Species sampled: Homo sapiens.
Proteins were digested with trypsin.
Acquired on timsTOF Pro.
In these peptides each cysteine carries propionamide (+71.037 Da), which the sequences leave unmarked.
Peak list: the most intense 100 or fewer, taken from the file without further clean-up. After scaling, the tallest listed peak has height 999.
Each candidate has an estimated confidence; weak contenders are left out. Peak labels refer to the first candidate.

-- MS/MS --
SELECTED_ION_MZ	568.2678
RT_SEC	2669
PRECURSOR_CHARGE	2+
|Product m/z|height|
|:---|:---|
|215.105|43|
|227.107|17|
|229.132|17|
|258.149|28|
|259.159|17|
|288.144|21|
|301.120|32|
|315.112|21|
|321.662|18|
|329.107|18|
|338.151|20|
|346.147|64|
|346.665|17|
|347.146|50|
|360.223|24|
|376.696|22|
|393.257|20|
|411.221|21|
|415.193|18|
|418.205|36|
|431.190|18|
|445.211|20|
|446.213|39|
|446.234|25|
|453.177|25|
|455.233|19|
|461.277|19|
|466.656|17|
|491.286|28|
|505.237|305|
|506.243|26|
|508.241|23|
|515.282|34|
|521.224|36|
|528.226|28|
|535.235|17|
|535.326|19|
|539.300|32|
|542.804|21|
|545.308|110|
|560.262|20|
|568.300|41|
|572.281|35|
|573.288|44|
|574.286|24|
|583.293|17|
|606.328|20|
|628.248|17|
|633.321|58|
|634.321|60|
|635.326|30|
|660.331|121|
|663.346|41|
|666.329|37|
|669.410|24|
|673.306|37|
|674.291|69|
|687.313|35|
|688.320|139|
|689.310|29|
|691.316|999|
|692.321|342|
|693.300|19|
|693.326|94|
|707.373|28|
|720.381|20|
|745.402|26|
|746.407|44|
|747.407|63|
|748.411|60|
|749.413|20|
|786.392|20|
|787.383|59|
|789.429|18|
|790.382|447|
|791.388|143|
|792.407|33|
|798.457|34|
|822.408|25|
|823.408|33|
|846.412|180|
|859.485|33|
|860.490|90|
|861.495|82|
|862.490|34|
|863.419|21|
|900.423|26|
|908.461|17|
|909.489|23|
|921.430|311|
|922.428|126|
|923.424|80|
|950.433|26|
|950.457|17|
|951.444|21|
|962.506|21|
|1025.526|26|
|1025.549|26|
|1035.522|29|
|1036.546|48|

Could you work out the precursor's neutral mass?
The calculation (m/z − 1.00728) × 2 returns 1134.521 Da.

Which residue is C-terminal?
R, that is, arginine.

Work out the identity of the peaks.
215.105 = b2; 346.147 = b3; 418.205 = y3; 445.211 = b4; 505.237 = y4; 506.243 = y4 13C; 673.306 = y5-H2O; 674.291 = y5-NH3; 691.316 = y5; 692.321 = y5 13C; 693.326 = y5 13C2; 790.382 = y6; 791.388 = y6 13C; 921.430 = y7; 922.428 = y7 13C; 923.424 = y7 13C2

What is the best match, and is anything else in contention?
DVMVWSNER
Match probability: 0.99
Not ruled out: -

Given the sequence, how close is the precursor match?
Against the calculated m/z of 568.2637, the error is +7.3 ppm.

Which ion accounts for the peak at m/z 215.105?
Ion: b2. m/z: 215.105. Corresponds to the first 2 residues (DV), charge 1+.